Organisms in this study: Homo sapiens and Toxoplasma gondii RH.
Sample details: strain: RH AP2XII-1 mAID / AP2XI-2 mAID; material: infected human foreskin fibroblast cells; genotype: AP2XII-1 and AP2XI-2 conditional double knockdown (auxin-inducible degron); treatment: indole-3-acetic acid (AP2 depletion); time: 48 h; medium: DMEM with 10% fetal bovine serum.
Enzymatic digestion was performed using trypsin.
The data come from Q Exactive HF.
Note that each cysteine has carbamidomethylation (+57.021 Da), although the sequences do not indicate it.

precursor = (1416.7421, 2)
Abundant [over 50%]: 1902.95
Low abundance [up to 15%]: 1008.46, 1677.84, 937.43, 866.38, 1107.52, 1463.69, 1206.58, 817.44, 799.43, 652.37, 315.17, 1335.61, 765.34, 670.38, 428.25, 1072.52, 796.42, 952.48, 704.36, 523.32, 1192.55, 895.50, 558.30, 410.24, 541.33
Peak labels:
  765.34 y7
  866.38 y8
  937.43 y9
  1008.46 y10
  1107.52 y11
  1206.58 y12
  1463.69 y14
  1677.84 y16
  1902.95 y19
  315.17 b3
  428.25 b4
  541.33 b5
  670.38 b6
  817.44 b7
  410.24 b4-H2O
  523.32 b5-H2O
  652.37 b6-H2O
  799.43 b7-H2O
Best match: SVQILEFLPGATLQEVVAATGSESTER
Posterior probability: 99%
Close rivals: -
Chemical formula: C123H202N32O44 | Monoisotopic mass: 2831.4553 Da | Intensity explained: 93% | Cleavages seen: 14 of 26 | Source protein: SAG-related sequence protein SRS22E (TGRH88_032060, A0A7J6K9F6) | Measured neutral mass: 2831.470 Da | Order not fixed by the main ion series: S1-Q3, P9-A11, T12-L13, Q14-E15, G21-R27